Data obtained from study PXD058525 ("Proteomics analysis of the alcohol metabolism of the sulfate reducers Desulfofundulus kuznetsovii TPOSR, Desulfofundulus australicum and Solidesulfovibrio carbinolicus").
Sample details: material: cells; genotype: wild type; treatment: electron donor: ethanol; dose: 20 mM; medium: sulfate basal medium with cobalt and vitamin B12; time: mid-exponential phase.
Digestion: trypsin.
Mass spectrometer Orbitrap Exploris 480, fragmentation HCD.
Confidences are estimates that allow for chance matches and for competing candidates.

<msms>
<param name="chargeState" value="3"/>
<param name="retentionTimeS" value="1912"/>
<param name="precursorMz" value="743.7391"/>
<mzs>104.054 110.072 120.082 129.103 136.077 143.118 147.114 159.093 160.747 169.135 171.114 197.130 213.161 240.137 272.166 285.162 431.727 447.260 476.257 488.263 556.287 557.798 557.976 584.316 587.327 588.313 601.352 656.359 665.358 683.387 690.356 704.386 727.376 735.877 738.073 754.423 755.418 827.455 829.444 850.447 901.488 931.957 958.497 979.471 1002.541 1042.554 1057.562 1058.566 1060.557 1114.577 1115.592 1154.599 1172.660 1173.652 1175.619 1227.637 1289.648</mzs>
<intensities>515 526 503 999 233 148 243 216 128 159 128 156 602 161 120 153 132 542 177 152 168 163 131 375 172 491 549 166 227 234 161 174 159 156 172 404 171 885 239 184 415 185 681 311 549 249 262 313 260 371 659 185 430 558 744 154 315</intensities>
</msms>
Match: RSMILPEMVGLTFAVHN(deam)GKK
Posterior probability: 90%
Modifications: deamidation on N17
Chemical formula: C99H165N27O27S2
Calculated monoisotopic mass: 2228.1810 Da
Precursor error: +6.5 ppm
Explained intensity: 54%
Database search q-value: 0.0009
Precursor neutral mass: 2228.195 Da
Order taken from the database: R1-I4, P6-E7, N17-K19
Peak annotations: 129.103 = y(1)-H2O, 827.455 = b(7), 958.497 = b(8), 601.352 = b(5), 1002.541 = y(9), 447.260 = y(4), 110.072 = imm H, 104.054 = imm M, 120.082 = imm F, 1172.660 = y(11), 901.488 = y(8), 754.423 = y(7), 584.316 = y(5), 1114.577 = b(10), 1058.566 = b(9) iso1, 1057.562 = b(9), 147.114 = y(1), 683.387 = y(6), 738.073 = parent-NH3³⁺, 557.798 = b(10)²⁺, 1227.637 = b(11), 488.263 = b(4), 143.118 = int GL-CO, 171.114 = int GL